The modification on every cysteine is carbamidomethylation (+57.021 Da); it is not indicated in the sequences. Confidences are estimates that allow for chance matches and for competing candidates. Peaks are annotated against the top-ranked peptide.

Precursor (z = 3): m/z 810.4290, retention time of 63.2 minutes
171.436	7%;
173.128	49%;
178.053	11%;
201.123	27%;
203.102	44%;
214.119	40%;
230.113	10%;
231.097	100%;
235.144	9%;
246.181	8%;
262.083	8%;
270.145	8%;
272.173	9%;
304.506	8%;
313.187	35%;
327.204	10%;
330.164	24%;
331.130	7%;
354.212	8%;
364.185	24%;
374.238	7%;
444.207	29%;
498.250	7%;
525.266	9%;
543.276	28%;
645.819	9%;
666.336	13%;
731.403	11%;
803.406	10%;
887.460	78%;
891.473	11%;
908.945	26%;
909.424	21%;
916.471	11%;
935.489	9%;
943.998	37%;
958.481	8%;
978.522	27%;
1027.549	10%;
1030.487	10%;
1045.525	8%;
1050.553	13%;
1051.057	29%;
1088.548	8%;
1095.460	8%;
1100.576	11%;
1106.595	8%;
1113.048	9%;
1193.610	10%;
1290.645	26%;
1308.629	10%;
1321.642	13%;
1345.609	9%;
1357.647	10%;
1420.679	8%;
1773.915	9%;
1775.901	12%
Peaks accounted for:
b2	231.10
y15^2+	887.46
a2	203.10
internal-VN	214.12
y16^2+	944.00
internal-VNV	313.19
y18^2+ isotope	1051.06
b4	444.21
b5	543.28
b3	330.16
y18^2+	1050.55
y5	666.34
y10	1321.64
y7	916.47
y6	803.41
internal-NVL	327.20
b5-H2O	525.27
y16-NH3^2+	935.49
y15	1773.92
y2	246.18
internal-PGAK	354.21
y8	1045.53
Best match: TEVNVLPGAKVQ(deam)FELHYQEVK
ID confidence: high
Mods: deamidation on Q12
Cleavages seen: 11 of 20
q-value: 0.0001
Protein's organism: Homo sapiens
Observed mass: 2428.265 Da
Residues whose order the peaks leave open: T1-E2, P7-V11, Q12-F13, Y17-E19, V20-K21

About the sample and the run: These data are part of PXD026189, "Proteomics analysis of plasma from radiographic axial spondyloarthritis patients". The sample comes from Homo sapiens. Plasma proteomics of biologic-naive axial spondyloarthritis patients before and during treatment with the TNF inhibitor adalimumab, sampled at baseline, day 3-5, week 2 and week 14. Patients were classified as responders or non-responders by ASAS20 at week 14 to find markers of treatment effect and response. The sample: material: depleted plasma; treatment: adalimumab; clinical group: axial spondyloarthritis, responder. Protein digestion was performed with trypsin. Data acquired on Q Exactive HF.